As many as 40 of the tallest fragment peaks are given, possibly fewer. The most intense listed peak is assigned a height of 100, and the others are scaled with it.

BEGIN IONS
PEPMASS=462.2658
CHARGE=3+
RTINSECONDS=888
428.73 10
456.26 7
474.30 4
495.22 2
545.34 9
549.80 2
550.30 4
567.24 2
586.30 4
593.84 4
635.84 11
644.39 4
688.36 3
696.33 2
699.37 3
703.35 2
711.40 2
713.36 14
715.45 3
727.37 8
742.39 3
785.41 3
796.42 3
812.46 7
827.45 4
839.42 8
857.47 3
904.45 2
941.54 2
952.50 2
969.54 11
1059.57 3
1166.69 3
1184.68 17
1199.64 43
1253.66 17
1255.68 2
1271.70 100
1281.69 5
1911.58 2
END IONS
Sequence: ISSRPEGIASIVR, probability 0.99
Formula: C59H105N19O19; Backbone bonds with an ion: 7 of 12; Protein's organism: Mus musculus; Observed mass: 1383.776 Da
Matched peaks: 474.30 y4; 545.34 y5; 715.45 y7; 941.54 y9; 1184.68 y11; 1271.70 y12; 727.37 b7; 456.26 b9^2; 827.45 y8-NH3; 1166.69 y11-H2O

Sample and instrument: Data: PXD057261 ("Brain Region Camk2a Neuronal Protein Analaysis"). The sample was prepared from Mus musculus. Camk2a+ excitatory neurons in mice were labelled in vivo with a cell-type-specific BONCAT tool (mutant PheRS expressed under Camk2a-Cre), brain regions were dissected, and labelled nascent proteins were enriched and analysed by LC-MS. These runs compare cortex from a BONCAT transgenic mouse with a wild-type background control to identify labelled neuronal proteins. Proteins were proteolysed with trypsin. Acquisition was done on timsTOF Pro.